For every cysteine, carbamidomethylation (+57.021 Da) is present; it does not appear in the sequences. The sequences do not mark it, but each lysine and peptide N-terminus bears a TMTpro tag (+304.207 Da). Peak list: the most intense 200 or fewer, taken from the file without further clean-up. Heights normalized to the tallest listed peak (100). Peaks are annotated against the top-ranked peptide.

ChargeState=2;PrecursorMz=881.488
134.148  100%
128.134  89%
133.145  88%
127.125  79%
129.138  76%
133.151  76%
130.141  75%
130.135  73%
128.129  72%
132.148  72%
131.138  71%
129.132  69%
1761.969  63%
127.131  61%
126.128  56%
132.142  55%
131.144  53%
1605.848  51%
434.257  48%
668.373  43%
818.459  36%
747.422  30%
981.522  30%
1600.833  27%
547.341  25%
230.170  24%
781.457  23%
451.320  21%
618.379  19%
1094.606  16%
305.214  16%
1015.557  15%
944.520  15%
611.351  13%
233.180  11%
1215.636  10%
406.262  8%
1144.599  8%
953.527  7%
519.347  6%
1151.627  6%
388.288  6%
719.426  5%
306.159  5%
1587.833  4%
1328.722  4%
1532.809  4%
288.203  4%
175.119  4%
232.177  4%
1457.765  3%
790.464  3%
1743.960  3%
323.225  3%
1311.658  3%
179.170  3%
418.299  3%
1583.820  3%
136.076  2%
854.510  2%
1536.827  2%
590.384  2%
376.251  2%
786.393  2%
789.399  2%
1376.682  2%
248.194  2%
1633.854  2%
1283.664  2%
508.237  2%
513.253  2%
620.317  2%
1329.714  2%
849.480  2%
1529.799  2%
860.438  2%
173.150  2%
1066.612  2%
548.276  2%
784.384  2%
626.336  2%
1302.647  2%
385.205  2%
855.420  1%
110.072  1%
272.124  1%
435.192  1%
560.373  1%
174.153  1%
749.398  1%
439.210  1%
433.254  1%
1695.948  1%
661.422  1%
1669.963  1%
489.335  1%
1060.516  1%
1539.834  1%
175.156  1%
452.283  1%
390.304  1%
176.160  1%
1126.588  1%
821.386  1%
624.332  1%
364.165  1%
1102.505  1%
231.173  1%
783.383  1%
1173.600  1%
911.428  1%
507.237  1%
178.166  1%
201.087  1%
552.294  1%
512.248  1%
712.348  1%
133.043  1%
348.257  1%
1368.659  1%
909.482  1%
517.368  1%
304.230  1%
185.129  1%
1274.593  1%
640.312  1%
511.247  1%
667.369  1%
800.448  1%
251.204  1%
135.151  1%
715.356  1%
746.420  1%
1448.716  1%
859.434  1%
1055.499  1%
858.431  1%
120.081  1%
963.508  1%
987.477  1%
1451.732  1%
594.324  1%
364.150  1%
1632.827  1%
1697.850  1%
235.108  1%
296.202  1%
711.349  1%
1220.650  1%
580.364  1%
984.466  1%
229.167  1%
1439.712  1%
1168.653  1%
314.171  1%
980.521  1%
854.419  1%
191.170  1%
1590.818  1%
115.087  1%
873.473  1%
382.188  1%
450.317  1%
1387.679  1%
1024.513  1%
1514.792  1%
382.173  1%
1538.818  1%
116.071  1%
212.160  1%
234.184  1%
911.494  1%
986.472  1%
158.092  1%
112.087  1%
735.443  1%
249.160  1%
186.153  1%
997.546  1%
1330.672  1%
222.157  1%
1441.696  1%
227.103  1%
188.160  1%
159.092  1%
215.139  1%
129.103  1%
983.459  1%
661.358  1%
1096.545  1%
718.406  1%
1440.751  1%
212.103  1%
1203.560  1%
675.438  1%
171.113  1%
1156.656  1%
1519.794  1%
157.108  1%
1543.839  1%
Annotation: 126.128 reporter | 127.125 reporter | 127.131 reporter | 128.129 reporter | 128.134 reporter | 129.132 reporter | 129.138 reporter | 130.135 reporter | 130.141 reporter | 131.138 reporter | 131.144 reporter | 132.142 reporter | 132.148 reporter | 133.043 imm C(cam) | 133.145 reporter | 133.151 reporter | 134.148 reporter | 135.151 reporter | 136.076 imm Y | 171.113 LG internal | 185.129 IA internal | 201.087 AE internal | 235.108 AY internal | 272.124 AEA internal | 305.214 whole tag | 314.171 IAE internal | 364.150 EAY internal | 385.205 IAEA internal | 406.262 a1 | 434.257 b1 | 451.320 y1 | 519.347 a2 | 547.341 b2 | 590.384 a3 | 594.324 y2-NH3 | 611.351 y2 | 618.379 b3 | 668.373 y3 | 719.426 a4 | 747.422 b4 | 781.457 y4 | 790.464 a5 | 800.448 b5-H2O | 818.459 b5 | 944.520 y5 | 953.527 a6 | 963.508 b6-H2O | 981.522 b6 | 1015.557 y6 | 1066.612 a7 | 1094.606 b7 | 1126.588 y7-H2O | 1144.599 y7 | 1151.627 b8 | 1215.636 y8 | 1283.664 a9 | 1311.658 b9 | 1328.722 y9 | 1329.714 y9 isotope | 1761.969 parent
Sequence: EIAEAYLGCK
ID confidence: near certain
Modified residues: only the fixed ones
Chemical formula: C66[13C]14H130N14[15N]4O23S
Theoretical neutral mass: 1760.9628 Da
From protein: Heat shock-related 70 kDa protein 2 (HSPA2, A0A9F2WGJ4)
Residues: 130-139
Taxon: Python bivittatus
Observed mass: 1760.961 Da

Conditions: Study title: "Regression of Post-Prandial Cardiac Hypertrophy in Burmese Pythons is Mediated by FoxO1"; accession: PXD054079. organism=Python bivittatus. Experimental condition: material: heart ventricle tissue; mixed: pooled feeding timepoints (TMT multiplex). Proteins were digested with trypsin. Instrument used: Q Exactive HF-X. Note that fragments of known charge are reported as if singly charged.